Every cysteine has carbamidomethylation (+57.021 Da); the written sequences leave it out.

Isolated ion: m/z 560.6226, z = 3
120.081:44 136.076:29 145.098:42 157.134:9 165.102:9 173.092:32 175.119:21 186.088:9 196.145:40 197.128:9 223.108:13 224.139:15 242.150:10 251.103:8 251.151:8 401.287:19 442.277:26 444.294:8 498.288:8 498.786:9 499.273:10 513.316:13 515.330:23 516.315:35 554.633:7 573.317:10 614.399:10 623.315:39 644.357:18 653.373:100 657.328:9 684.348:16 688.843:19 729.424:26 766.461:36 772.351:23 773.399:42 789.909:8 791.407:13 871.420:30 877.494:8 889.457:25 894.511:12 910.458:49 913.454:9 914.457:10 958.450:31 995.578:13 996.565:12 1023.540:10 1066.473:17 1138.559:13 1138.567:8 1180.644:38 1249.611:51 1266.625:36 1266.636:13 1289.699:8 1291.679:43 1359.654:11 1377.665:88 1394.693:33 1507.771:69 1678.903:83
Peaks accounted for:
mz,ion
145.098,a2
173.092,b2
175.119,y1
442.277,y4
513.316,y5
644.357,y6
657.328,b6
688.843,y12-H2O++
773.399,y7
789.909,y14++
889.457,b8-H2O
910.458,y8
1023.540,y9
1138.567,y10
1249.611,y11-NH3
1266.625,y11
1377.665,y12-NH3
1394.693,y12
1507.771,y13
Putative peptide: TALQQDLHEMAPGLR
Assignment confidence: almost certain
Formula: C71H118N22O23S
Precursor error: -0.1 ppm
Protein: Erlin-2-like (LOC113507642, A0A7E5X1R5)
Position in protein: 150-164

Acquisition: Species in the dataset: Spodoptera frugiperda and Trichoplusia ni. The sample: strain: High Five; material: cells; extract: tryptic peptides, high pH reversed-phase prefractionated; method: MaxQuant Andromeda peak list, HCD FTMS. Peptides were generated by digestion with trypsin. Peaks come from MaxQuant's processed lists, in which most multiply charged fragments are given as 1+.